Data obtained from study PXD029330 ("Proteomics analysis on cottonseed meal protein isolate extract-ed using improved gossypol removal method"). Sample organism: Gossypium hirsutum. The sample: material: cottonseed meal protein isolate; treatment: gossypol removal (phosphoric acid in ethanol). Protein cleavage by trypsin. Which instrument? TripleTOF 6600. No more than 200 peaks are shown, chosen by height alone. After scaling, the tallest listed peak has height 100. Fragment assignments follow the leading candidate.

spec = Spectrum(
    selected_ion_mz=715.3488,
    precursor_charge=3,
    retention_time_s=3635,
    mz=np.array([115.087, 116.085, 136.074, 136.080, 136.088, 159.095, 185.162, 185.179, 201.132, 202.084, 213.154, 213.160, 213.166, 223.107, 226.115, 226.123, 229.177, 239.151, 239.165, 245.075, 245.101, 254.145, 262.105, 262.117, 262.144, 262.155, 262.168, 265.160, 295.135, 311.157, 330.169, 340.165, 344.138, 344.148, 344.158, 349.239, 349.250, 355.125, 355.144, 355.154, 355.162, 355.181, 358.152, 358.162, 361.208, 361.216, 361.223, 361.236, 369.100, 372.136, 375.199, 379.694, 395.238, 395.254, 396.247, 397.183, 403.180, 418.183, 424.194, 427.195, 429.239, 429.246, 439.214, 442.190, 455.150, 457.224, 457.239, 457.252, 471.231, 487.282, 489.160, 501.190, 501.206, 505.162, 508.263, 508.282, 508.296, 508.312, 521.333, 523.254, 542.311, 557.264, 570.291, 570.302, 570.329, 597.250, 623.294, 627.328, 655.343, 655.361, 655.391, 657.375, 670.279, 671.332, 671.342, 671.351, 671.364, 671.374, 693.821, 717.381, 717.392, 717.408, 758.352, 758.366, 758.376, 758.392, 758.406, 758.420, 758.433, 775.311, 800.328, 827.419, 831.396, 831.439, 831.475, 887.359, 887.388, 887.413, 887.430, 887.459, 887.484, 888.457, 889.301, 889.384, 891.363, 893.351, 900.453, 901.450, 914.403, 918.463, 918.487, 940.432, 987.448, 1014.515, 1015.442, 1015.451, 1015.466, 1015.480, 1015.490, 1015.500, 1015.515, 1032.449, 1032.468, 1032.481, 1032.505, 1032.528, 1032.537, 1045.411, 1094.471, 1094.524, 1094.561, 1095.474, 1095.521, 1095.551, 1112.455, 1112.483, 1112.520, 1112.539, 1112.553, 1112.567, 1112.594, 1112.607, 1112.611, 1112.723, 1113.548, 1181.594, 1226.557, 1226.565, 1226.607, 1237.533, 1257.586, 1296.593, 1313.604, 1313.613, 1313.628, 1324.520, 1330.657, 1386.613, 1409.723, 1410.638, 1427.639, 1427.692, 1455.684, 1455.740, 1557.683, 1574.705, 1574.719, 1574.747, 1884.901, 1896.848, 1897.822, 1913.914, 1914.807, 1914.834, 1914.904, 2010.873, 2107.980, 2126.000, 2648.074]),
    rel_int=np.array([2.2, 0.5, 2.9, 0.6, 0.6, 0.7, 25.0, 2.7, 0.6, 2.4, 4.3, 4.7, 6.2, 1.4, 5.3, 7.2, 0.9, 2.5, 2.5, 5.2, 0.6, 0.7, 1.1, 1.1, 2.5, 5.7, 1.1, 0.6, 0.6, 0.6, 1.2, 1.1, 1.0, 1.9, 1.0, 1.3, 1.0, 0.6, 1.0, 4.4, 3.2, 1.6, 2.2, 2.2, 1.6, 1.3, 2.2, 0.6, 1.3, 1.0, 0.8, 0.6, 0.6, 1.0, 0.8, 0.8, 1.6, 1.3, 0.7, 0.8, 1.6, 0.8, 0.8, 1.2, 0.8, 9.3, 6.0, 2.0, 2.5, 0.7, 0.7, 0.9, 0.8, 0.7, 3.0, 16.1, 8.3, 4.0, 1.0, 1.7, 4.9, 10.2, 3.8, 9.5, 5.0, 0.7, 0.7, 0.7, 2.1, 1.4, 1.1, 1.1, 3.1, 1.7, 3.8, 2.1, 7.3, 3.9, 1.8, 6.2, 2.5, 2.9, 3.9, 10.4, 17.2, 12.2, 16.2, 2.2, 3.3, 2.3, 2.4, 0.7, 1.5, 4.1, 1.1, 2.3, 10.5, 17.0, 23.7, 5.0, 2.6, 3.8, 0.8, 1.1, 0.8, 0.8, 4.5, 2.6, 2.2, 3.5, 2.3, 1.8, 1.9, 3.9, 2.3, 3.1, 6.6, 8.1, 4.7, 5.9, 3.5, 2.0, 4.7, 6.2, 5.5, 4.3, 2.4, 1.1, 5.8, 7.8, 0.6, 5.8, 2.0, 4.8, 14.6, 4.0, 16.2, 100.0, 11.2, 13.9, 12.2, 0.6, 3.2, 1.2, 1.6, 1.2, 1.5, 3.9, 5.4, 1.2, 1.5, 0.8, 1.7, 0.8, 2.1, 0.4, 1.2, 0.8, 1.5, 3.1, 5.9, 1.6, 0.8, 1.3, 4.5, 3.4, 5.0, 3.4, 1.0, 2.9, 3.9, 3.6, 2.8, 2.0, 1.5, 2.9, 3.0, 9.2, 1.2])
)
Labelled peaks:
- 262.16: y2 +SR
- 361.22: y3 +V
- 508.28: y4 +F
- 671.35: y5 +Y
- 758.38: y6 +S
- 379.69: y6 2+
- 887.43: y7 +E
- 1015.48: y8 +Q
- 1112.54: y9 +P
- 1226.57: y10 +N
- 1313.63: y11 +S
- 1427.64: y12 +N
- 1574.72: y13 +F
- 213.16: b2 +LV
- 457.22: b4 +DE
- 570.30: b5 +I
- 717.38: b6 +F
- 831.44: b7 +N
- 918.46: b8 +S
- 1032.51: b9 +N
- 1257.59: b11 +PQ
- 1094.52: y9-H2O
- 1296.59: y11-NH3
- 1410.64: y12-NH3
- 1557.68: y13-NH3
- 1914.83: y16-NH3
- 439.21: b4-H2O
- 900.45: b8-H2O
- 1015.47: b9-NH3
- 1112.52: b10-NH3
- 1455.68: b13-H2O
- 185.16: a2
- 202.08: NS internal
- 245.08: DE internal
- 262.12: FN internal
- 344.15: VDE internal
- 355.16: PQE internal
- 358.16: DEI internal
- 427.20: SNPQ internal
- 442.19: PQES internal
- 136.07: imm Y
- 901.45: b8-H2O M+1
- 1095.52: y9-H2O M+1
Suggested sequence: LVDEIFNSNPQESYFVSR (0.99)
Formula: C96H142N24O32
Calculated mass: 2143.0222 Da
Precursor mass error: +1.1 ppm
Explained intensity: 42%
Bonds covered: 14 of 17
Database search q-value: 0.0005
Protein match: Vicilin GC72-A (LOC107929052, A0A1U8LMX7)
Position in protein: 566-583
Precursor neutral mass: 2143.025 Da